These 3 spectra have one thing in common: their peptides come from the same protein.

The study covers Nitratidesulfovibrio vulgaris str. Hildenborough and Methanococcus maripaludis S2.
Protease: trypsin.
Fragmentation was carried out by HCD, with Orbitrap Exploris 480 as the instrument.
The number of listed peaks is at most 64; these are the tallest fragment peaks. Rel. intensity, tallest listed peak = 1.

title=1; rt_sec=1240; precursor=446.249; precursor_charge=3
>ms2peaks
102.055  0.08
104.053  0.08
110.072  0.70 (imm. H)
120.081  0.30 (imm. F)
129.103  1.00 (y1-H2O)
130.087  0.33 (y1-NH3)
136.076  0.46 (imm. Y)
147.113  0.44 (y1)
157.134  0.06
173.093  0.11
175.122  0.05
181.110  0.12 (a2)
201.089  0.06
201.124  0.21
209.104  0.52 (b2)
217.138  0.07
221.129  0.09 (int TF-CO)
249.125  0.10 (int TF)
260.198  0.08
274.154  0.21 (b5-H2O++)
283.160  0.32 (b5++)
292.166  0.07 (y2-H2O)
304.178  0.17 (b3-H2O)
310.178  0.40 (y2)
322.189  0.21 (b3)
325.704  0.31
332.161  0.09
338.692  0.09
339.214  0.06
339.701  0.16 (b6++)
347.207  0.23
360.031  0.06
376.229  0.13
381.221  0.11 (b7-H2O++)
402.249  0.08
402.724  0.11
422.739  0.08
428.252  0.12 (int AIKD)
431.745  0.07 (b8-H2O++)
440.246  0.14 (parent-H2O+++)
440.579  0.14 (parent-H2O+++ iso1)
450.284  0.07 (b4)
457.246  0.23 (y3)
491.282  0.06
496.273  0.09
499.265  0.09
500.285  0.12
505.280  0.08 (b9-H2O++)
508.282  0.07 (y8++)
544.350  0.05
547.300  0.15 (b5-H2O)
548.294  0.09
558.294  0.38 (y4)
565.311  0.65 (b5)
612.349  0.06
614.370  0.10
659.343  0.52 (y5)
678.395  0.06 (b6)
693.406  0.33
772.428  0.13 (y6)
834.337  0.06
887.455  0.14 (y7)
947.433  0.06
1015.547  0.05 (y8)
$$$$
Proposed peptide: HAIKDLTTFYK
Est. probability: 0.99
Lower-ranked matches: none

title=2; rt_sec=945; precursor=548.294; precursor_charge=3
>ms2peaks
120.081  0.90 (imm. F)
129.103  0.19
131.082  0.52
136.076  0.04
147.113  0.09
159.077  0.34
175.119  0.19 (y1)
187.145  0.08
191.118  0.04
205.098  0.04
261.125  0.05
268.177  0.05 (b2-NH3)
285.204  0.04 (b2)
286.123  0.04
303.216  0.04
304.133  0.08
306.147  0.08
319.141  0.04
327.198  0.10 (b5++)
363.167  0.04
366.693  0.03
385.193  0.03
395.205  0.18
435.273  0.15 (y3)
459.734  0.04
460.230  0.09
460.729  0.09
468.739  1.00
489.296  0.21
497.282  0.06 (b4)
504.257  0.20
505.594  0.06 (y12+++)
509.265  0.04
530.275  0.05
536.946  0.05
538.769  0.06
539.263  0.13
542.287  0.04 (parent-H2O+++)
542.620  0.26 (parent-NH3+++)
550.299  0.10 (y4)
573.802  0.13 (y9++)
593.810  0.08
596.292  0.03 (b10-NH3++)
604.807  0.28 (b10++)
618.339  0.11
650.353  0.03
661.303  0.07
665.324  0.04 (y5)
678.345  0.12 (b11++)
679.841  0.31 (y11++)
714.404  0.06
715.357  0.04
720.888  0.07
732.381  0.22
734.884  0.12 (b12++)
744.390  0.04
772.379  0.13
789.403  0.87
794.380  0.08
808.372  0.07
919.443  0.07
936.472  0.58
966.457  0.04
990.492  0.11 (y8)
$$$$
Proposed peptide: KRPDRPVEDDFLR
Est. probability: 0.99
Lower-ranked matches: none
Likely co-fragmented peptide: SAFGNEWRK/2 at m/z 547.78, with 147.11: y1, 159.08: b2, 303.22: y2, 306.15: b3, 363.17: b4, 489.30: y3, 618.34: y4, 732.38: y5, 789.40: y6, 936.47: y7

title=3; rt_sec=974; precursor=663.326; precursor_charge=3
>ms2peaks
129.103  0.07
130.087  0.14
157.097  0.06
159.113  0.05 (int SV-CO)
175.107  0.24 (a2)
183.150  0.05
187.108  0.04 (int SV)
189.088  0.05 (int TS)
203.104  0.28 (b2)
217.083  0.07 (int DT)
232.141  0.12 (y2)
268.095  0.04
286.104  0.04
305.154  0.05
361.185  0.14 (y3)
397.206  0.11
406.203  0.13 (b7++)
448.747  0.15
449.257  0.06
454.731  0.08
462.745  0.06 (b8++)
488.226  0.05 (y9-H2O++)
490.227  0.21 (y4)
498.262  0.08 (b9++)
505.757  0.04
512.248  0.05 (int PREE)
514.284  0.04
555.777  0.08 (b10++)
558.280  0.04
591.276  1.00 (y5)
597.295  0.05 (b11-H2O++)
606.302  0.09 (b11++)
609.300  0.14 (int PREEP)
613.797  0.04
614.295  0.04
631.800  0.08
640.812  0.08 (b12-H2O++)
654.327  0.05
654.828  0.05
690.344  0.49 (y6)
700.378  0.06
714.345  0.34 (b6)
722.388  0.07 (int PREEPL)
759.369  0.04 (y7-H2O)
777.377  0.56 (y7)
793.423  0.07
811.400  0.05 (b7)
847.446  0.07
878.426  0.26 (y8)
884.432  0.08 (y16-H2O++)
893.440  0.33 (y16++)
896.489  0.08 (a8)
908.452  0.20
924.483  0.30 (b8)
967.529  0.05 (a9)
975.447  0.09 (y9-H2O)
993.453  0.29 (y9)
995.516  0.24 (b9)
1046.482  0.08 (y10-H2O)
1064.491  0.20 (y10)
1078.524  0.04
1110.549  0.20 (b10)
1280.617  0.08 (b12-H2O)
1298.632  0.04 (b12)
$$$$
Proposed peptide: TTPREEPLADTSVTEEGR
Est. probability: 0.99
Lower-ranked matches: none

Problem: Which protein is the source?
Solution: EAL domain/GGDEF domain protein (DVU_1959, Q72AN3, Nitratidesulfovibrio vulgaris).

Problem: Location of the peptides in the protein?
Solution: TTPREEPLADTSVTEEGR (17-34), KRPDRPVEDDFLR (171-183), HAIKDLTTFYK (327-337).

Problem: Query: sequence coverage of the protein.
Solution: The protein has 797 residues and they cover 42 of them (5%).